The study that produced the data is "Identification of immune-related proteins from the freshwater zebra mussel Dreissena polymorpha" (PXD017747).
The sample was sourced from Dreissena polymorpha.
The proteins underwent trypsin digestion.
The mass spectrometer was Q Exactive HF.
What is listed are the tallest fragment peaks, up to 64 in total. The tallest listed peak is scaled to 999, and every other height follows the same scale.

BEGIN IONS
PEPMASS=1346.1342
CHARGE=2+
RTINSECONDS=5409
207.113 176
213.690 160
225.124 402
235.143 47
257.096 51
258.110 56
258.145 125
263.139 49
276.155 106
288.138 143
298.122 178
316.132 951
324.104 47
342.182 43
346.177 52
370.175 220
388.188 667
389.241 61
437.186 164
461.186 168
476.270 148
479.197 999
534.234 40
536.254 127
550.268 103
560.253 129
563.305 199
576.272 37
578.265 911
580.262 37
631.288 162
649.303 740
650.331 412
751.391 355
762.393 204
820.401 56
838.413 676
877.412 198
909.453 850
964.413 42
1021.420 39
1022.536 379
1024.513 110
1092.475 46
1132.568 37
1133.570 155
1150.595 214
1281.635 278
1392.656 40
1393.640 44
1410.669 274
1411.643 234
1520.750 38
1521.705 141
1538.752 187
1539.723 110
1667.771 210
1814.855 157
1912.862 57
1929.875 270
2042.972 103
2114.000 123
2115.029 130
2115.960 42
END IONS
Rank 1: [+42.0106]-LC[+57.0215]YVALDFEQEMQIASTSSSLEK - strong
Modified residues: acetylation on the N-terminus and carbamidomethylation on C2 | Theoretical neutral mass: 2690.2455 Da | Precursor error: +3.1 ppm | Share of listed intensity explained: 79% | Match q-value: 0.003
Assigned peaks: 235.143 = internal YV-28; 258.110 = internal EQ; 258.145 = y2-18; 263.139 = internal YV; 276.155 = y2; 288.138 = a2; 298.122 = b2-18; 316.132 = b2; 324.104 = internal C[+57.0215]Y; 389.241 = y3; 461.186 = b3-18; 476.270 = y4; 479.197 = b3; 550.268 = a4; 560.253 = b4-18; 563.305 = y5; 578.265 = b4; 631.288 = b5-18; 649.303 = b5; 650.331 = y6; 751.391 = y7; 762.393 = b6; 820.401 = y8-18; 838.413 = y8; 877.412 = b7; 909.453 = y9; 1022.536 = y10; 1132.568 = y11-18; 1133.570 = y11-17; 1150.595 = y11; 1281.635 = y12; 1392.656 = y13-18; 1393.640 = y13-17; 1410.669 = y13; 1520.750 = y14-18; 1521.705 = y14-17; 1538.752 = y14; 1667.771 = y15; 1814.855 = y16; 1912.862 = y17-17; 1929.875 = y17; 2042.972 = y18; 2114.000 = y19